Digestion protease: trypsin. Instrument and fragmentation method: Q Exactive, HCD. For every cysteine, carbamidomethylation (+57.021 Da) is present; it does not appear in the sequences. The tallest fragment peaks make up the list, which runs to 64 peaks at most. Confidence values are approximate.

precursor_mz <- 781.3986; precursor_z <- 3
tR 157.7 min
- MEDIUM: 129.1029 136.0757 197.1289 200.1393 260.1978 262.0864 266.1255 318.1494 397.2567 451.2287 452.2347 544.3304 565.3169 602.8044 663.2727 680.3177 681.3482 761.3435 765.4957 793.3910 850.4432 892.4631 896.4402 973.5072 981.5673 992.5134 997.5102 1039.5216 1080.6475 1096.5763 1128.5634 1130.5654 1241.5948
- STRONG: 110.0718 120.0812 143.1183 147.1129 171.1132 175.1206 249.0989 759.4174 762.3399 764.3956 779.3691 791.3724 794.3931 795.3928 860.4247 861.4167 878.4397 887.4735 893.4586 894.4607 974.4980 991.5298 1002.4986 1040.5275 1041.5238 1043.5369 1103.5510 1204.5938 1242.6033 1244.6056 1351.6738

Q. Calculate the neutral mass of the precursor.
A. 2341.174 Da, from (m/z − 1.00728) × 3.

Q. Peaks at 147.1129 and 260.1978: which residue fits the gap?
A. The gap equals 113.0849 and corresponds to leucine or isoleucine (L/I), which has a residue mass of 113.0841.

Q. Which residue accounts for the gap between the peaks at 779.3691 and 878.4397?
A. Observed 99.0706, residue mass 99.0684, matched to valine (V).

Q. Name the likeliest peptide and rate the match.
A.
* QHLGDEVVLFTTDGASQFHLK: 0.99

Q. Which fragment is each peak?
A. 110.0718 is immonium H, 120.0812 is immonium F, 129.1029 is y1-H2O, 143.1183 is internal LG-CO, 147.1129 is y1, 171.1132 is internal LG, 249.0989 is b2-NH3, 260.1978 is y2, 266.1255 is b2, 397.2567 is y3, 544.3304 is y4, 602.8044 is y11^2, 663.2727 is b6-NH3, 759.4174 is y6, 762.3399 is b7-NH3, 779.3691 is b7, 860.4247 is b8-H2O, 861.4167 is b8-NH3, 878.4397 is b8, 887.4735 is y8, 973.5072 is b9-H2O, 974.4980 is b9-NH3, 991.5298 is b9, 1002.4986 is y9, 1103.5510 is y10, 1204.5938 is y11, 1351.6738 is y12
Probably co-isolated: NSLHVEGLFVIDTEPGMGSSQK/3 at m/z 782.39, with 791.3724 is y8, 850.4432 is b8, 997.5102 is b9, 1096.5763 is b10